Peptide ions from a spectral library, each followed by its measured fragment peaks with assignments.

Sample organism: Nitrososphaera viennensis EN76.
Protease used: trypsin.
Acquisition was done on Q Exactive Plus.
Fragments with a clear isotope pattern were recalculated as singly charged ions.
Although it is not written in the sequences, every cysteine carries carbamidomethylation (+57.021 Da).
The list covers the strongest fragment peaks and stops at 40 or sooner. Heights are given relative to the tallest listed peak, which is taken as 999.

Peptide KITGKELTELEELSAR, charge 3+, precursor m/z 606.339
129.102; 999
136.076; 51
172.116; 102
175.120; 48 (y1)
186.124; 77 (int(GK))
197.129; 49 (int(IT-H2O))
197.165; 161
215.139; 95 (int(IT))
217.137; 278
223.241; 53
231.097; 47 (int(TE))
242.187; 73 (b2)
243.134; 96 (int(EL))
246.157; 42 (y2)
259.093; 47 (int(EE))
287.171; 50 (int(TGK))
333.188; 238 (y3)
416.214; 57 (int(TGKE))
446.272; 287 (y4)
492.753; 29
521.311; 23
528.349; 25 (b5)
529.298; 70
557.303; 37 (y5-H2O)
575.315; 497 (y5)
658.362; 44
686.345; 56 (y6-H2O)
704.358; 685 (y6)
744.748; 24
770.478; 33 (b7)
788.418; 110 (y14++)
817.441; 375 (y7)
844.961; 29 (y15++)
946.483; 253 (y8)
1000.567; 39 (b9)
1047.534; 175 (y9)
1160.619; 67 (y10)
1210.679; 83
1289.661; 108 (y11)
2119.137; 193
Conf.: 99%